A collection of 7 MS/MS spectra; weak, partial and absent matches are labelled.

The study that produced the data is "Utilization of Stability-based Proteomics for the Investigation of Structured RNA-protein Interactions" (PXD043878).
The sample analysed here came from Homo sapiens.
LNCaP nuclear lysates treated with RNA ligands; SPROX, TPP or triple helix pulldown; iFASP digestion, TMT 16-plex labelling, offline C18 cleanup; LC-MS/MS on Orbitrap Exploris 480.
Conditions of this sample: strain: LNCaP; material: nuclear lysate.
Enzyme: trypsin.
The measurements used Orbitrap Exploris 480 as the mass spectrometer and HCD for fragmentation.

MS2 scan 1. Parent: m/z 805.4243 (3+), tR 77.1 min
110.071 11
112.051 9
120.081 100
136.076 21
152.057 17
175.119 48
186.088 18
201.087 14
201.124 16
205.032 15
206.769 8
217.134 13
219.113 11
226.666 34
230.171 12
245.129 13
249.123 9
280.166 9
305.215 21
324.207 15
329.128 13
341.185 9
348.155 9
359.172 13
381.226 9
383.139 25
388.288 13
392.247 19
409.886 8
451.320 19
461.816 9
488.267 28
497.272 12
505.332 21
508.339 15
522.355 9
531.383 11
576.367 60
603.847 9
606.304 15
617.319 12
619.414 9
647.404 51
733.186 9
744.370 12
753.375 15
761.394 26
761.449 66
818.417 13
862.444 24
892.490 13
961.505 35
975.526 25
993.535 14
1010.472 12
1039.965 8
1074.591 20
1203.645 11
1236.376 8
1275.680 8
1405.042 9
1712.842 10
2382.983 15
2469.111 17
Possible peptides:
1. (tmtpro)-SIAANMTFAEIVTPFNIDR, 99%
PTMs: a TMTpro tag on the N-terminus; Calculated monoisotopic mass: 2413.2636 Da; Cleavages seen: 13 of 18; Protein match: DNA-directed RNA polymerase II subunit RPB1 (POLR2A, P24928); Protein positions: 383-401
Marked peaks:
120.081 immonium F
761.449 b5
576.367 b3
647.404 b4
175.119 y1
961.505 y8
761.394 y6
975.526 b7-H2O
862.444 y7
505.332 b2
305.215 intact tag
1074.591 y9
392.247 b1
186.088 internal AN
201.124 internal VT
201.087 internal AE
993.535 b7
245.129 internal PF
892.490 b6
217.134 internal PF-CO
818.417 y14-H2O^2
359.172 internal PFN
744.370 y6-NH3
1203.645 y10
219.113 internal FA
619.414 a4
249.123 internal TF
348.155 internal FAE

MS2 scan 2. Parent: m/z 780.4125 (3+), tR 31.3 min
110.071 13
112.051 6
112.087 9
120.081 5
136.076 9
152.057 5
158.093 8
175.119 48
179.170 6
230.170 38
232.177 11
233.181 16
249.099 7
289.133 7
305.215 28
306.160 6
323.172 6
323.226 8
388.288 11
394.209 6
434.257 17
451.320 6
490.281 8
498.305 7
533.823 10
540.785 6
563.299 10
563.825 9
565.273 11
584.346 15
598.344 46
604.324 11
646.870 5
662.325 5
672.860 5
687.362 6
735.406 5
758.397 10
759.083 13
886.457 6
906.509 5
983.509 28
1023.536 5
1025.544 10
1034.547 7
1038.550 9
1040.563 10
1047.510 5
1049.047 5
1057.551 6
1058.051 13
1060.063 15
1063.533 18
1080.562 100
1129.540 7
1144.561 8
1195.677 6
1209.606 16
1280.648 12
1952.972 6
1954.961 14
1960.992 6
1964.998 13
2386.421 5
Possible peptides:
1. (tmtpro)-EEK(tmtpro)AEPPQAM(ox)NALMR, 99%
PTMs: a TMTpro tag on the N-terminus, a TMTpro tag on K3 and oxidation on M10; Calculated monoisotopic mass: 2338.2270 Da; Cleavages seen: 10 of 14; Protein match: Interleukin enhancer-binding factor 3 (ILF3, Q12906); Protein positions: 394-408
Marked peaks:
1080.562 y10-CH4SO
175.119 y1
598.344 b5^2
305.215 intact tag
983.509 y9-CH4SO
434.257 b1
1209.606 y11-CH4SO
759.083 precursor-CH4SO^3
1280.648 y12-CH4SO
604.324 y5
533.823 b4^2
758.397 y7-CH4SO
563.299 b2
112.087 immonium R-NH3
490.281 y4
158.093 y1-NH3
1144.561 y10
289.133 y2-NH3
498.305 b3^2
886.457 y8-CH4SO
687.362 y6-CH4SO
1195.677 b5
323.172 internal PPQ
394.209 internal PPQA
306.160 y2
646.870 b6^2
1047.510 y9

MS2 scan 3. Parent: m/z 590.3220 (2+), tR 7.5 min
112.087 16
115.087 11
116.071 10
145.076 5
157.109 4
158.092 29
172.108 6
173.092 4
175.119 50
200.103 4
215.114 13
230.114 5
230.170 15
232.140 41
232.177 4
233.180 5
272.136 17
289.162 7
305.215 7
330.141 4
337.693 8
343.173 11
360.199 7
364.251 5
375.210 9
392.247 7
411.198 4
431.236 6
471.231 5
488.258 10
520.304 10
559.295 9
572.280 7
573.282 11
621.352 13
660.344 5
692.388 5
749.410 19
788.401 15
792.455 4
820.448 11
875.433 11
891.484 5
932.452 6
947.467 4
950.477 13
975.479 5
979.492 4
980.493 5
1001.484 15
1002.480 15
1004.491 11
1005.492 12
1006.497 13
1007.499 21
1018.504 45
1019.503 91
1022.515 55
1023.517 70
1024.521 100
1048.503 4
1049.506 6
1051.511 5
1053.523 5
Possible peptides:
1. (tmtpro)-SGATAGAAGGR, 99%
PTMs: a TMTpro tag on the N-terminus; Calculated monoisotopic mass: 1178.6328 Da; Cleavages seen: 9 of 10; Protein match: T-complex protein 1 subunit delta (CCT4, P50991); Protein positions: 9-19
Marked peaks:
175.119 y1
232.140 y2
158.092 y1-NH3
749.410 b6
272.136 y3-NH3
112.087 immonium R-NH3
788.401 y10
215.114 y2-NH3
621.352 b4
820.448 b7
343.173 y4-NH3
520.304 b3
488.258 y6
559.295 y7
305.215 intact tag
392.247 b1
289.162 y3
360.199 y4
431.236 y5
660.344 y8
692.388 b5
364.251 a1
230.114 internal GAT
471.231 y6-NH3
891.484 b8
157.109 y1-H2O
792.455 a7
200.103 internal AGA

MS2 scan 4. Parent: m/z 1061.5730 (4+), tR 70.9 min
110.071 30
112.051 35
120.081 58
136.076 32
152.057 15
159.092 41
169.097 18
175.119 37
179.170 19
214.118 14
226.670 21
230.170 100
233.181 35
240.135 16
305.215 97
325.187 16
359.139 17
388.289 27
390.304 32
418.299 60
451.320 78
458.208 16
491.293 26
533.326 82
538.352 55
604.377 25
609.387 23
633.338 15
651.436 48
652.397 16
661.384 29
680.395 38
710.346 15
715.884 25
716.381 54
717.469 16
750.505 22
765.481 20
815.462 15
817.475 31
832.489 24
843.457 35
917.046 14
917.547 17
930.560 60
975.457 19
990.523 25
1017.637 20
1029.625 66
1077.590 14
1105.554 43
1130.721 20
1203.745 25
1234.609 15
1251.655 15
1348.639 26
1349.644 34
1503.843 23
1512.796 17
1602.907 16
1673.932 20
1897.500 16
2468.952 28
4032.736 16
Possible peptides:
1. (tmtpro)-IQDVGLVPMGGVM(ox)SGAVPAAAAQEAVEEDIPIAK(tmtpro)ER, 50%
2. (tmtpro)-IQDVGLVPM(ox)GGVMSGAVPAAAAQEAVEEDIPIAK(tmtpro)ER, 35%
Protein match: Large ribosomal subunit protein bL12m (MRPL12, P52815); Protein positions: 92-127
Marked peaks (top candidate):
305.215 intact tag
1029.625 b7
930.560 b6
418.299 b1
175.119 y1
390.304 a1
817.475 b5
661.384 b3
1503.843 y10
1130.721 y7
1673.932 y12
1017.637 y6
325.187 internal GAVP
240.135 internal PAA
1602.907 y11
214.118 internal GGV

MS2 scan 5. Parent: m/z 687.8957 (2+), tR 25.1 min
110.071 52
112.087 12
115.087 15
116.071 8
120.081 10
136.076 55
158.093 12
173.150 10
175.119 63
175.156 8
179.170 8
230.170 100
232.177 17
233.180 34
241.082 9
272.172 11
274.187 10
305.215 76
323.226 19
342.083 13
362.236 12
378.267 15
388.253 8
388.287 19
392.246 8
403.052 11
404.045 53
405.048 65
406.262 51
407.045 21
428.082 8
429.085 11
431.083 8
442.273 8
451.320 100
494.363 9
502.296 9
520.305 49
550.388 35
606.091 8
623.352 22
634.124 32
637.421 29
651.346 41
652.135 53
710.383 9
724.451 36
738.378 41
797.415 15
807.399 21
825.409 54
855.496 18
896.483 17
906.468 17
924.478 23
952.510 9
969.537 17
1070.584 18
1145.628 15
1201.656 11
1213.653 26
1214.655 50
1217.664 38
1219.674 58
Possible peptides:
1. (tmtpro)-TNMSSVK(tmtpro), 99%
PTMs: a TMTpro tag on the N-terminus and a TMTpro tag on K7; Calculated monoisotopic mass: 1373.7834 Da; Cleavages seen: 6 of 6; Protein match: Mediator of DNA damage checkpoint protein 1 (MDC1, Q14676)
Marked peaks:
451.320 y1
305.215 intact tag
825.409 b5
406.262 b1
520.305 b2
651.346 b3
738.378 b4
724.451 y4
550.388 y2
637.421 y3
924.478 b6
623.352 a3
807.399 b5-H2O
855.496 y5
969.537 y6
906.468 b6-H2O
896.483 a6
797.415 a5
378.267 a1
952.510 y6-NH3
710.383 a4
502.296 b2-H2O

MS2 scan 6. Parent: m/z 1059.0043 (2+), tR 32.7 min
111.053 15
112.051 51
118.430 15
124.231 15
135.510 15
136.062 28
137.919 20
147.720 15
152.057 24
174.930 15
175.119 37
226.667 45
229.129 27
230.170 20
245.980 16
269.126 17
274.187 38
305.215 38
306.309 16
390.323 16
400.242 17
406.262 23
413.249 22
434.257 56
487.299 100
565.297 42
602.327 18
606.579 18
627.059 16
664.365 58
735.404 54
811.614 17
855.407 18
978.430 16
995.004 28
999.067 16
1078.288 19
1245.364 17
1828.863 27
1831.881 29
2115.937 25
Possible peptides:
1. (tmtpro)-EMVATQQEM(ox)M(ox)DAQLR, 99%
PTMs: a TMTpro tag on the N-terminus, oxidation on M9 and oxidation on M10; Calculated monoisotopic mass: 2115.9924 Da; Cleavages seen: 7 of 14; Protein match: NADH dehydrogenase [ubiquinone] 1 beta subcomplex subunit 7 (NDUFB7, P17568); Protein positions: 38-52
Marked peaks:
487.299 y4
664.365 b3
434.257 b1
735.404 b4
565.297 b2
305.215 intact tag
175.119 y1
406.262 a1
602.327 y5

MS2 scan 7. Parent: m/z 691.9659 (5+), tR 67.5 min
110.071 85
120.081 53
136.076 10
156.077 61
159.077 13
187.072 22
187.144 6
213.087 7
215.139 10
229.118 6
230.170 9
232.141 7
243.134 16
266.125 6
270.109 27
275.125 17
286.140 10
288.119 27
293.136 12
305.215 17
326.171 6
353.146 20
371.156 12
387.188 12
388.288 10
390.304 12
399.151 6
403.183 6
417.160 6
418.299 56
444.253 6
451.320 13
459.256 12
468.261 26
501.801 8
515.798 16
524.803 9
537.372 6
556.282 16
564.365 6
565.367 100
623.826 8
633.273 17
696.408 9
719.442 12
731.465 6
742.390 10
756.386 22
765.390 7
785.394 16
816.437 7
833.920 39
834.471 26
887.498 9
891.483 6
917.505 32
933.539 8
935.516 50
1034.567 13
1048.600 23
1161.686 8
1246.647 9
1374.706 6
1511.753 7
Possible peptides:
1. (tmtpro)-IFPGDTILETGEVIPPMK(tmtpro)EFPDQHH, 99%
PTMs: a TMTpro tag on the N-terminus and a TMTpro tag on K18; Calculated monoisotopic mass: 3454.8092 Da; Cleavages seen: 12 of 24; Protein match: NADH dehydrogenase [ubiquinone] 1 beta subcomplex subunit 6 (NDUFB6, O95139); Protein positions: 104-128
Marked peaks:
565.367 b2
110.071 immonium H
156.077 y1
418.299 b1
120.081 immonium F
935.516 b6
833.920 y11^2
917.505 b6-H2O
270.109 internal PGD
288.119 internal ETG
834.471 b5
1048.600 b7
187.072 internal GE
633.273 y5
275.125 y2-H2O
305.215 intact tag
556.282 y11^3
785.394 y10^2
243.134 internal LE
1034.567 internal PPMK(tmtpro)EF
159.077 internal TG
371.156 internal PGDT
390.304 a1
293.136 y2
387.188 internal GDTI
719.442 b4
286.140 internal GEV
215.139 internal TI
887.498 internal PPMK(tmtpro)E
1161.686 b8
213.087 internal PD
187.144 internal TI-CO
266.125 internal QH
229.118 internal EV
403.183 y3-H2O
537.372 a2
417.160 internal ETGE